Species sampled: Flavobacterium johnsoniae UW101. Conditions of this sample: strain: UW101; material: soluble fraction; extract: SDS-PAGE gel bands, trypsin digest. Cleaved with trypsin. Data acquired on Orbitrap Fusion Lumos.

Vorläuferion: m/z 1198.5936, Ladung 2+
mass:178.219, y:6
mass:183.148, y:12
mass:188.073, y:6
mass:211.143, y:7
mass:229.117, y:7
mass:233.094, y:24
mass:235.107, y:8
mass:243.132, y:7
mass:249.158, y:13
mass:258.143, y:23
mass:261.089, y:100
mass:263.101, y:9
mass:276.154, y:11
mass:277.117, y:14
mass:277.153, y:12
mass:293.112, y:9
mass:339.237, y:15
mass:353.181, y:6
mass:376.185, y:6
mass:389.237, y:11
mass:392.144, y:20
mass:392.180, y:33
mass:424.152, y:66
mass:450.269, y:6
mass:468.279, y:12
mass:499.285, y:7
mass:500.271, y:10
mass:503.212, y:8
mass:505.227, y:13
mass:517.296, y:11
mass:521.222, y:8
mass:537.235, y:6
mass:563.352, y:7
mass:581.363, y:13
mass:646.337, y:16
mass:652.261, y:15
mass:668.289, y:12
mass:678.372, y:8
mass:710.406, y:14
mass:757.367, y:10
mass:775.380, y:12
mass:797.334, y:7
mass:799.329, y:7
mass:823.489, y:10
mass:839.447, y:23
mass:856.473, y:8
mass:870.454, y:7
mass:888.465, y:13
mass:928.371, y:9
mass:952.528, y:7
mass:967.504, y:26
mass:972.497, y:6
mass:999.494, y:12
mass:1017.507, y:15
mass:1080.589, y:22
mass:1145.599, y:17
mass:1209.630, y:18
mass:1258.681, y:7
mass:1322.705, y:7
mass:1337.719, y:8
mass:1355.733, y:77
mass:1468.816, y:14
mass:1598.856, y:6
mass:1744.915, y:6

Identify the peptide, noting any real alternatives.
  MEYLDFELPIKELEEQLEK, 99%

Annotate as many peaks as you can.
261.089 [b2], 1355.733 [y11], 424.152 [b3], 392.180 [int(YLD)], 233.094 [a2], 258.143 [y2-H2O], 392.144 [int(DFE)], 1145.599 [y9], 646.337 [y5], 652.261 [b5], 1017.507 [y8], 339.237 [int(PIK)], 710.406 [int(PIKELE)], 1468.816 [y12], 277.117 [int(FE)], 888.465 [y7], 249.158 [int(YL-CO)], 581.363 [int(PIKEL)], 505.227 [int(LDFE)], 775.380 [y6], 277.153 [int(YL)], 999.494 [y8-H2O], 468.279 [int(PIKE)], 183.148 [int(LP-CO)], 389.237 [y3], 517.296 [y4], 276.154 [y2], 500.271 [y4-NH3], 757.367 [y6-H2O], 928.371 [b7], 263.101 [int(DF)], 293.112 [int(EY)], 1337.719 [y11-H2O], 678.372 [y11²⁺], 521.222 [int(EYLD)], 235.107 [int(DF-CO)], 870.454 [y7-H2O], 229.117 [int(LD)], 243.132 [int(EL)], 799.329 [b6], 1258.681 [y10], 499.285 [y4-H2O], 211.143 [int(LP)], 376.185 [int(LDF)], 537.235 [b4], 1744.915 [y14]

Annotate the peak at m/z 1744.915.
At m/z 1744.915 the ion is y14, which denotes the last 14 residues (FELPIKELEEQLEK), charge 1+.

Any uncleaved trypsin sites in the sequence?
1, namely after K11.